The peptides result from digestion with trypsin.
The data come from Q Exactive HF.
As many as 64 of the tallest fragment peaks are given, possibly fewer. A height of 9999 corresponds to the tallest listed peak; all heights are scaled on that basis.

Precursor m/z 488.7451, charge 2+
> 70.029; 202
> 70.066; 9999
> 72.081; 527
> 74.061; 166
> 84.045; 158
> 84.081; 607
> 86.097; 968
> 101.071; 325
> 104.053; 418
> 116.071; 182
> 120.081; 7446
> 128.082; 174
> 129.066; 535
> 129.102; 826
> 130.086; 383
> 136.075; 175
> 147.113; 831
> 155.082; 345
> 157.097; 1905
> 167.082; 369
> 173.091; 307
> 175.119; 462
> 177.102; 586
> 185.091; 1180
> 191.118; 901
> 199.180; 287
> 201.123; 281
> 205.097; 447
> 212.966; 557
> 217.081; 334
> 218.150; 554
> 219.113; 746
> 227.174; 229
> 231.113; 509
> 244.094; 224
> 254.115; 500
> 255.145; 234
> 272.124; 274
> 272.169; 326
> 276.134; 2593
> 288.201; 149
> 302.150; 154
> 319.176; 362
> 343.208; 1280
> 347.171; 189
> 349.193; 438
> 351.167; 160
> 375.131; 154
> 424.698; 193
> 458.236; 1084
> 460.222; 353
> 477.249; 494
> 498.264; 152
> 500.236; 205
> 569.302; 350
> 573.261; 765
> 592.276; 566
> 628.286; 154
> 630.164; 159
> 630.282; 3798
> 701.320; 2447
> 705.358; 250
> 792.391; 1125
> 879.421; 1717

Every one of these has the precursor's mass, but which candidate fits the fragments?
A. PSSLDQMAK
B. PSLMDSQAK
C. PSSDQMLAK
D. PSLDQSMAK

The answer is A. The counts of b and y ions that match are 12 for A, 5 for B, 7 for C and 7 for D.

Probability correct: 0.99
Matched peaks:
- y1, 147.113
- y2, 218.150
- y3, 349.193
- y4, 477.249
- y5, 592.276
- y6, 705.358
- y7, 792.391
- y8, 879.421
- b2, 185.091
- b3, 272.124
- b5, 500.236
- b6, 628.286
- y1-H2O, 129.102
- y1-NH3, 130.086
- y2-NH3, 201.123
- y4-NH3, 460.222
- b2-H2O, 167.082
- b3-H2O, 254.115
- a2, 157.097
- int(DQ), 244.094
- int(DQM), 375.131
- immonium P, 70.066
- immonium Q-NH3, 84.045
- immonium K-NH3, 84.081
- immonium L/I, 86.097
- immonium Q, 101.071
- immonium M, 104.053